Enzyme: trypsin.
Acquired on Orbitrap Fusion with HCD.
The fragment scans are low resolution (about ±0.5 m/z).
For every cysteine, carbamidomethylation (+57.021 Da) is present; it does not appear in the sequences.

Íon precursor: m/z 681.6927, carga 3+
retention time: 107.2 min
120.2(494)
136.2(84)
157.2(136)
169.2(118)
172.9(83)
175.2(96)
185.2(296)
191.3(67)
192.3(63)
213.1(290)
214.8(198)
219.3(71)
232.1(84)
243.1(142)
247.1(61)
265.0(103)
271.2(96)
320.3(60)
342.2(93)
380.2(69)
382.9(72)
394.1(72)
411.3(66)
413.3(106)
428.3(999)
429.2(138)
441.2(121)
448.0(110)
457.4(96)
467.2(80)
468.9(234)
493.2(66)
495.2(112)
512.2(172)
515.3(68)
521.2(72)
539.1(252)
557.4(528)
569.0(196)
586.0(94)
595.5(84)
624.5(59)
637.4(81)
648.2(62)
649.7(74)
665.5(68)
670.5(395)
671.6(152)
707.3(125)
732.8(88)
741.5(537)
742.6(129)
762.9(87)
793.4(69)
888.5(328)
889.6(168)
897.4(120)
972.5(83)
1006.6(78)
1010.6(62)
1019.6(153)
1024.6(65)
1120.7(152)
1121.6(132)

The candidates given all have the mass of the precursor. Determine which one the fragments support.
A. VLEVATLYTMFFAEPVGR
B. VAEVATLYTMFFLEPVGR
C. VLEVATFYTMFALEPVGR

(C)
Matched fragment ions of the b and y series: 12 for A, 7 for B and 16 for C.

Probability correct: 0.99
Fragment ions: 120.2 [immonium F]; 136.2 [immonium Y]; 157.2 [y1-H2O]; 175.2 [y1]; 185.2 [a2]; 213.1 [b2]; 214.8 [y4^2]; 232.1 [y2]; 342.2 [b3]; 411.3 [y4-NH3]; 413.3 [a4]; 428.3 [y4]; 429.2 [y4 isotope]; 441.2 [b4]; 512.2 [b5]; 557.4 [y5]; 670.5 [y6]; 671.6 [y6 isotope]; 741.5 [y7]; 742.6 [y7 isotope]; 888.5 [y8]; 889.6 [y8 isotope]; 972.5 [y17^2]; 1006.6 [b9-H2O]; 1019.6 [y9]; 1024.6 [b9]; 1120.7 [y10]; 1121.6 [y10 isotope]